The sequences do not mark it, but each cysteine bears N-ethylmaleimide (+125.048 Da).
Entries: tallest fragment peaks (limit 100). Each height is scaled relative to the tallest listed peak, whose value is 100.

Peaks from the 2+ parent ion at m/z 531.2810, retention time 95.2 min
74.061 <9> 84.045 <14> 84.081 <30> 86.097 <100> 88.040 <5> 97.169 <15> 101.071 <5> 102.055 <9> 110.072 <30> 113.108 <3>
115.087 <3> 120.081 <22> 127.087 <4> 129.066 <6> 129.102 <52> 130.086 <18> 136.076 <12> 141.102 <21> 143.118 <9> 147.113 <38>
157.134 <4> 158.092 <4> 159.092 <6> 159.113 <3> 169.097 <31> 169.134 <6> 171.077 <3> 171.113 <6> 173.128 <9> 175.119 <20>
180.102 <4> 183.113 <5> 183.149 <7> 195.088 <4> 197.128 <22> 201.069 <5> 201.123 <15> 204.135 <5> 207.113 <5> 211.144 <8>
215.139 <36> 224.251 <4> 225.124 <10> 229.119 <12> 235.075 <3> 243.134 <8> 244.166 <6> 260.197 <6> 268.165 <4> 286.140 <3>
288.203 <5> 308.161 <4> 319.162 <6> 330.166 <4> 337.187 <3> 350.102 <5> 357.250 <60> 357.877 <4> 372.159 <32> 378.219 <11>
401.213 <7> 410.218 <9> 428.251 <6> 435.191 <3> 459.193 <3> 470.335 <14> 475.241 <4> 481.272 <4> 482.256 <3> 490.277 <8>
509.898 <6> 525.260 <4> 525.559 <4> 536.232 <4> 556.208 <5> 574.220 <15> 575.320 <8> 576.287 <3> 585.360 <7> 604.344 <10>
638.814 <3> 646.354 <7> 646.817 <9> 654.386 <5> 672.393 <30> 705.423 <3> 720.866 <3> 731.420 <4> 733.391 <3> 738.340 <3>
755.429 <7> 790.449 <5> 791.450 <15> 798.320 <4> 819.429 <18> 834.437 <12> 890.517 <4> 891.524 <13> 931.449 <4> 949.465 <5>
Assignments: 84.05 is imm(E-H2O), 84.08 is imm(K-NH3), 86.10 is imm(L/I), 88.04 is imm(D), 102.06 is a1, 129.10 is y1-H2O, 130.09 is y1-NH3, 147.11 is y1, 215.14 is a2, 225.12 is b2-H2O, 243.13 is b2, 260.20 is y2, 350.10 is internal M[Oxidation]SD, 357.25 is y3, 372.16 is b3-H2O, 378.22 is y7-CH4SO^2, 401.21 is y7-H2O^2, 410.22 is y7^2, 459.19 is b4-H2O, 470.34 is y4, 574.22 is b5-H2O, 585.36 is y5, 654.39 is y6-H2O, 672.39 is y6, 755.43 is y7-CH4SO, 819.43 is y7
Match: EIM[Oxidation]SDIPIK - high
Modifications: oxidation on M3
Molecular formula: C46H80N10O16S
Precursor error: -0.0 ppm
Share of listed intensity explained: 50%
Bonds covered: 7 of 8
Source protein: SD08128p (Pcif1, Q960B9)
Position in protein: 330-338
Organism: Drosophila melanogaster
Stretches of unproven order: E1-I2
Apparently also in the isolation window: HGICFDAM[Oxidation]THYR (3+, m/z 531.23): 175.12 is y1, 195.09 is b2, 475.24 is y3, 536.23 is b4, 576.29 is y4, 798.32 is b6

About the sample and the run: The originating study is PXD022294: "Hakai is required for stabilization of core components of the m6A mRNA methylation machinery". Sampled organism(s): Drosophila melanogaster. Recorded for this sample: strain: S2R+; material: cells; genotype: control knockdown (lacZ dsRNA). enzyme=trypsin. Acquisition: HCD on Q Exactive Plus.